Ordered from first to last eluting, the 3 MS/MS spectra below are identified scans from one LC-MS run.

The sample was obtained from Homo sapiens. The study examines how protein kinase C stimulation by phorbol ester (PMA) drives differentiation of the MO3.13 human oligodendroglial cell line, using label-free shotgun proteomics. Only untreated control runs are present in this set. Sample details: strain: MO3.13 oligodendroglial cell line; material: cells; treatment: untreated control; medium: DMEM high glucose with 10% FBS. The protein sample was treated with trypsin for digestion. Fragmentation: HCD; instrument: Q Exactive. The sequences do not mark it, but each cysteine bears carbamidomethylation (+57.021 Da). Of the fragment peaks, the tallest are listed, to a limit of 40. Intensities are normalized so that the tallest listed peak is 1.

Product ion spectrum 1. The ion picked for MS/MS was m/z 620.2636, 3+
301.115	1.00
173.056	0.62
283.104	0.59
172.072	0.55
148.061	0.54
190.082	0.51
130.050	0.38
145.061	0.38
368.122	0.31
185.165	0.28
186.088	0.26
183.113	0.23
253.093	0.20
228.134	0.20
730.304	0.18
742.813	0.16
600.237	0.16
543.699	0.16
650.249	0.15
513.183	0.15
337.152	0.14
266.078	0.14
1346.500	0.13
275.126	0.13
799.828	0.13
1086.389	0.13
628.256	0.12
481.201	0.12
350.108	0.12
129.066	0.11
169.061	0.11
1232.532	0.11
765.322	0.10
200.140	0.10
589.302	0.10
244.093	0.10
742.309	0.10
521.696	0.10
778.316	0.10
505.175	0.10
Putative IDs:
* DGQVINETSQHHDDLE, carrying a sodium ion in place of a proton (+21.982 Da) at an undetermined site 90%
Taxon: Homo sapiens | Precursor neutral mass: 1857.769 Da
Matched peaks: 148.061 is y1+ +E, 513.183 is y4+ +DD[+21.9819]L, 650.249 is y5+ +H, 730.304 is y12++, 173.056 is b2+ +DG, 301.115 is b3+ +Q, 799.828 is b14++, 130.050 is y1-H2O+, 543.699 is y9-NH3++, 283.104 is b3-H2O+, 145.061 is a2+, 186.088 is int(GQ), 200.140 is int(QV-CO), 228.134 is int(QV), 244.093 is int(NE), 253.093 is int(HD), 275.126 is int(HH)

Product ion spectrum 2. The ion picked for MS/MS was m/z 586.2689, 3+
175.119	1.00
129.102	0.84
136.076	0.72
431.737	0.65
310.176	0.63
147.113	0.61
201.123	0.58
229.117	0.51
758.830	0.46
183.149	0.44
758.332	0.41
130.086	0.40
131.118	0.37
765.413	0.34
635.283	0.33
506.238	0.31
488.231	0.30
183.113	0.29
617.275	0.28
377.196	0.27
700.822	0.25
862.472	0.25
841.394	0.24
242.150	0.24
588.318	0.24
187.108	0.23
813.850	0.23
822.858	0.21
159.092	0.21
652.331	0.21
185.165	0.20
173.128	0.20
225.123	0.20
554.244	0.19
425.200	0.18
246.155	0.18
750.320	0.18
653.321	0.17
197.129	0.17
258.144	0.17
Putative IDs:
* LQDEIQNMKEEMAR plus a sodium ion in place of a proton (+21.982 Da), site not determined 90%
Taxon: Homo sapiens | Precursor neutral mass: 1755.785 Da
Matched peaks: 175.119 is y1+ +R, 246.155 is y2+ +A, 377.196 is y3+ +M, 506.238 is y4+ +E, 635.283 is y5+ +E, 700.822 is y11++, 758.332 is y12++ +D, 242.150 is b2+ +LQ, 488.231 is y4-H2O+, 617.275 is y5-H2O+, 813.850 is y13-NH3++, 225.123 is b2-NH3+, 758.830 is y12++ iso1

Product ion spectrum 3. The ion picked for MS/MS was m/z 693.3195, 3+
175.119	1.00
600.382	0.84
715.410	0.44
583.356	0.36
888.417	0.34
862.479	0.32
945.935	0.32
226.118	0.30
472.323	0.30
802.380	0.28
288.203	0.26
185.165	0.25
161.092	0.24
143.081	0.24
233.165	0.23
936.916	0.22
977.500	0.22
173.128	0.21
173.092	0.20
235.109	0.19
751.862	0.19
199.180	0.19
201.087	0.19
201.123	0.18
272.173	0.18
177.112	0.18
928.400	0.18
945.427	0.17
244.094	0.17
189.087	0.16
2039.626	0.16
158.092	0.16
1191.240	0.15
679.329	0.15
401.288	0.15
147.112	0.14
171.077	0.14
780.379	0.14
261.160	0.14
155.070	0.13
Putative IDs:
* STNGDTFLGGEDFDQALLR + a sodium ion in place of a proton (+21.982 Da) (site open) 90%
Taxon: Homo sapiens | Precursor neutral mass: 2076.937 Da
Matched peaks: 175.119 is y1+ +R, 288.203 is y2+ +L, 401.288 is y3+ +L, 472.323 is y4+ +A, 600.382 is y5+ +Q, 715.410 is y6+ +D, 862.479 is y7+ +F, 977.500 is y8+ +D, 751.862 is y13++, 802.380 is y14++ +T, 888.417 is y16++ +GD, 945.427 is y17++ +N, 189.087 is b2+ +ST, 158.092 is y1-NH3+, 583.356 is y5-NH3+, 936.916 is y17-NH3++, 171.077 is b2-H2O+, 161.092 is a2+, 233.165 is int(FL-CO), 244.094 is int(DQ), 261.160 is int(FL), 945.935 is y17++ iso1